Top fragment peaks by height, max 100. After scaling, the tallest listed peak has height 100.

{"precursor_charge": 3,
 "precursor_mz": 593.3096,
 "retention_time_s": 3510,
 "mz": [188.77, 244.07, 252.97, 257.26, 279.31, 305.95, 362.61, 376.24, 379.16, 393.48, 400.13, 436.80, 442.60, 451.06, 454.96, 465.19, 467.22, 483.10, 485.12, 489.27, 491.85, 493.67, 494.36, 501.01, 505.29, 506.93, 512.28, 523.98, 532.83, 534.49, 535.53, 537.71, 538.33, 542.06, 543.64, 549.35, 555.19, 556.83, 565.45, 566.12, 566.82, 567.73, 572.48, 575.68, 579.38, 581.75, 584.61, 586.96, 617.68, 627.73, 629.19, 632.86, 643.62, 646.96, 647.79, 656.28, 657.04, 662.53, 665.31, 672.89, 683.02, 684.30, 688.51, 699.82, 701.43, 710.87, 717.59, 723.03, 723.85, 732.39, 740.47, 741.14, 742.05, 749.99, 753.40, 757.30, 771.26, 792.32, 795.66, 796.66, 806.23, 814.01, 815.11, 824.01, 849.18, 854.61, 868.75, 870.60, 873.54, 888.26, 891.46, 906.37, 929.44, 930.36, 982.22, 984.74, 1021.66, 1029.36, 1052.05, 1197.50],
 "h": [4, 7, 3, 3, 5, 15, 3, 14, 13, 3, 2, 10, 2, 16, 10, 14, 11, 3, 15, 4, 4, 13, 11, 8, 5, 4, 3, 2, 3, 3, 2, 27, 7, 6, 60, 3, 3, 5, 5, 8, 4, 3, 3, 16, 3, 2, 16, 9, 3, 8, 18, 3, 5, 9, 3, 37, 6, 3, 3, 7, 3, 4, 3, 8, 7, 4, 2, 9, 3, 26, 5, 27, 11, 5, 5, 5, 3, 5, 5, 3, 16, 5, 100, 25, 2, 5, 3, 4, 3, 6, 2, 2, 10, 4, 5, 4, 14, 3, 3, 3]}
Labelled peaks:
m/z 815.11: b14-H2O 2+
m/z 656.28: b11 2+
m/z 824.01: b14 2+
m/z 629.19: b4
m/z 1021.66: y10
m/z 465.19: b7 2+
m/z 379.16: b5 2+
m/z 493.67: b8 2+
m/z 467.22: y4
m/z 929.44: b7
m/z 436.80: b6 2+
m/z 757.30: b5
m/z 792.32: y7
m/z 930.36: b7 iso1
m/z 906.37: y9
Proposed peptide: (tmt)-ALSQQDGGPLDSTFI
How sure: 90%
Modified residues: a TMT 6/10/11-plex tag on the N-terminus
Formula: C75[13C]4H125N18[15N]O27
Precursor error: -1.5 ppm
Matched intensity: 33%
Protein: Suppressor APC domain-containing protein 2 (SAPCD2, Q86UD0)
Residues: 380-394
Organism: Homo sapiens
Observed mass: 1776.907 Da

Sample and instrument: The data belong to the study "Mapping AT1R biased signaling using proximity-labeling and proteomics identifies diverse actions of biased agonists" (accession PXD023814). This sample is of Homo sapiens origin. Recorded for this sample: material: cells (streptavidin-enriched proximity-labeled proteins); genotype: doxycycline-inducible AT1R-APEX overexpression; extract: biotin-streptavidin enrichment; method: TMT multiplexed labeling, Orbitrap. The digesting enzyme was trypsin. The technique used to fragment the peptides was CID. Fragment m/z values are accurate only to about 0.5.